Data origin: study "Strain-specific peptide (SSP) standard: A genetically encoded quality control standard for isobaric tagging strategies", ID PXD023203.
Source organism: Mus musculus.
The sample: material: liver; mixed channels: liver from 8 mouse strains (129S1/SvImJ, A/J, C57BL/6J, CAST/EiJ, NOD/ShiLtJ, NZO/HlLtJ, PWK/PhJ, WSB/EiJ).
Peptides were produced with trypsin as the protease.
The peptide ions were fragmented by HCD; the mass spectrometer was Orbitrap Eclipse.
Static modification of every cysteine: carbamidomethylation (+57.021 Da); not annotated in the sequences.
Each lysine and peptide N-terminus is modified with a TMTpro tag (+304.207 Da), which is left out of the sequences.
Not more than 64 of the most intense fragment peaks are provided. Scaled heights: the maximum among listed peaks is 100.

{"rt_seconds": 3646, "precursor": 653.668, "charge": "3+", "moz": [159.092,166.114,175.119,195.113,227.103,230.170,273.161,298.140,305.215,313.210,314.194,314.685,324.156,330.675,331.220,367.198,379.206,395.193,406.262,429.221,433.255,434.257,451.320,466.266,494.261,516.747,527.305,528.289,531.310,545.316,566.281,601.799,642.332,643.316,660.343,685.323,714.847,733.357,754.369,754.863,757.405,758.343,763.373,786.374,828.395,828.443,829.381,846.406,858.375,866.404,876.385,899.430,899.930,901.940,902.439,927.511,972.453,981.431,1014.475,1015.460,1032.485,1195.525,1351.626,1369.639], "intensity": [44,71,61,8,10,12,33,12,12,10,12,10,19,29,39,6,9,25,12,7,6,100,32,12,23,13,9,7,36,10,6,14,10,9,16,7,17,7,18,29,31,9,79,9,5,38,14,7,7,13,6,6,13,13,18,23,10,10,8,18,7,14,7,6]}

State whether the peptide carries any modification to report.
No reportable modification.

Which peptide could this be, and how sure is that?
EPPEAVWADDVDRR
Probability: 99%

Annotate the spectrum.
Imm-W = 159.092, y2 2+ = 166.114, y1 = 175.119, internal-PP = 195.113, internal-PE = 227.103, y4 2+ = 273.161, internal-PEA = 298.140, intact tag = 305.215, y2-H2O = 313.210, y2-NH3 = 314.194, internal-PPE = 324.156, y5 2+ = 330.675, y2 = 331.220, internal-PPEA = 395.193, a1 = 406.262, y3-NH3 = 429.221, b1 = 434.257, internal-PPEAV = 494.261, y8 2+ = 516.747, y4-H2O = 527.305, y4-NH3 = 528.289, b2 = 531.310, y4 = 545.316, y9 2+ = 566.281, y10 2+ = 601.799, y5-H2O = 642.332, y5-NH3 = 643.316, y5 = 660.343, y12 2+ = 714.847, y13-H2O 2+ = 754.369, y13-NH3 2+ = 754.863, b4 = 757.405, y6-NH3 = 758.343, y13 2+ = 763.373, y7-H2O = 828.395, b5 = 828.443, y7-NH3 = 829.381, y7 = 846.406, b6 = 927.511, y8-H2O = 1014.475, y8-NH3 = 1015.460, y8 = 1032.485

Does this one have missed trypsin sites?
Missed sites: 1, after R13.

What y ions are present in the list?
y1, y2, y4, y5, y7, y8, y9, y10, y12 and y13.

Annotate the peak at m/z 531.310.
The identity of the m/z 531.310 peak is b2: the first 2 residues (EP), charge 1+.